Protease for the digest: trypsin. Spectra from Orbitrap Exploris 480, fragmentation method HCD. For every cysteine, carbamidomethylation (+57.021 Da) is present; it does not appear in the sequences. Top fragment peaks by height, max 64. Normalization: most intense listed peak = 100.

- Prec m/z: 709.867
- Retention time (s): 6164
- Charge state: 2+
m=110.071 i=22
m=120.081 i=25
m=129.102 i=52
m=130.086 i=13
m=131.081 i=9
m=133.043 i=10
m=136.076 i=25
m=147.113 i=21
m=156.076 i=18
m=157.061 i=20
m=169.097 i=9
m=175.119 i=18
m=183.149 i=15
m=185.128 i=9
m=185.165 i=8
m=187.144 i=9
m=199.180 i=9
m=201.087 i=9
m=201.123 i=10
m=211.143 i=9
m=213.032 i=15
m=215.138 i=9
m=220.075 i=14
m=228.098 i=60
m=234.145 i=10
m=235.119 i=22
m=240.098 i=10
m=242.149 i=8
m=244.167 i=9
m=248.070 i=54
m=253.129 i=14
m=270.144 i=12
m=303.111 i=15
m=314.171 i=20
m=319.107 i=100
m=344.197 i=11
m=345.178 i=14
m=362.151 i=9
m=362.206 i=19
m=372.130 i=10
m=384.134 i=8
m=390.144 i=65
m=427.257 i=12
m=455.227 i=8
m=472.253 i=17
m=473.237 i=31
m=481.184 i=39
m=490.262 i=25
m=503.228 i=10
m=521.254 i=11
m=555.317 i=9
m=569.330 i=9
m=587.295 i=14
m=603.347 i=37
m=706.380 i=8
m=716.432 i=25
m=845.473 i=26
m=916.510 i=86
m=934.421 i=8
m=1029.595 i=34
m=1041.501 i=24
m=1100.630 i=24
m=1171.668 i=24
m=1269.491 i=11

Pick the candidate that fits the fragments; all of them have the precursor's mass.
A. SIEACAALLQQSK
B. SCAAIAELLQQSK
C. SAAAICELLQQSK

B, that is, SCAAIAELLQQSK. Matches (b and y ions) = 7 for A, 15 for B and 7 for C.

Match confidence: high
Fragment ions:
- y1, 147.11
- y2, 234.15
- y3, 362.21
- y4, 490.26
- y5, 603.35
- y6, 716.43
- y7, 845.47
- y8, 916.51
- y9, 1029.60
- y10, 1100.63
- y11, 1171.67
- b2, 248.07
- b3, 319.11
- b4, 390.14
- b5, 503.23
- y1-18, 129.10
- y1-17, 130.09
- y3-18, 344.20
- y3-17, 345.18
- y4-18, 472.25
- y4-17, 473.24
- b4-18, 372.13
- a2, 220.08
- a4, 362.15
- int AI, 185.13
- int AE, 201.09
- int LQ, 242.15
- int CAA, 303.11
- int IAE, 314.17
- int IAEL, 427.26
- immonium C(cam), 133.04